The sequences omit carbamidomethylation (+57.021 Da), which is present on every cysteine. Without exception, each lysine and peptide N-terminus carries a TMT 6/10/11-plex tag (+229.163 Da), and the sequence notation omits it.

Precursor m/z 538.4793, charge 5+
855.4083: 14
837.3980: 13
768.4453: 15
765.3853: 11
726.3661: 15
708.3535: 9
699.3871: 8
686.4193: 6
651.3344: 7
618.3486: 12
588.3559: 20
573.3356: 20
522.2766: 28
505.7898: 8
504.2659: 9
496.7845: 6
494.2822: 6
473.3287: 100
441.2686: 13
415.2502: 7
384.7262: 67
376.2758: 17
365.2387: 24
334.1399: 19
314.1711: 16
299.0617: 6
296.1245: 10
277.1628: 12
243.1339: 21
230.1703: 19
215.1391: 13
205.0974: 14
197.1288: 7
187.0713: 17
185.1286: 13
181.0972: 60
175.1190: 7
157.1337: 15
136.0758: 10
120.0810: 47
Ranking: {"EYFGEFGEIEAIELPM[Oxidation]DPK": "90%"}
Modified residues: oxidation on M16
Monoisotopic mass: 2687.3446 Da
Share of listed intensity explained: 49%
Bond coverage: 6 of 18
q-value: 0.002
Protein: Heterogeneous nuclear ribonucleoprotein A/B (HNRNPAB, Q99729)
Organism: Homo sapiens
Observed mass: 2687.360 Da
Residues the ladder does not order: E1-Y2, F3-G4, F6-M16
Annotated peaks: 120.0810 = F immonium, 136.0758 = Y immonium, 230.1703 = cleaved tag, 314.1711 = internal-IEA, 334.1399 = internal-FGE, 376.2758 = y1, 473.3287 = y2, 494.2822 = a2, 504.2659 = b2-H2O, 522.2766 = b2, 588.3559 = y3, 651.3344 = b3-H2O, 708.3535 = b4-H2O, 726.3661 = b4, 768.4453 = y5-CH4SO, 837.3980 = b5-H2O, 855.4083 = b5

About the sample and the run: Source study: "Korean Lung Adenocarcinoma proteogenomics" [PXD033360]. Source organism: Homo sapiens. Sample details: material: lung tissue; clinical group: never-smoker lung adenocarcinoma without EGFR or ALK alteration; extract: tryptic peptides, high-pH reversed-phase fraction, global proteome; fraction: 9. Digestion of the proteins employed trypsin. The spectra come from Q Exactive, and fragmentation was by HCD.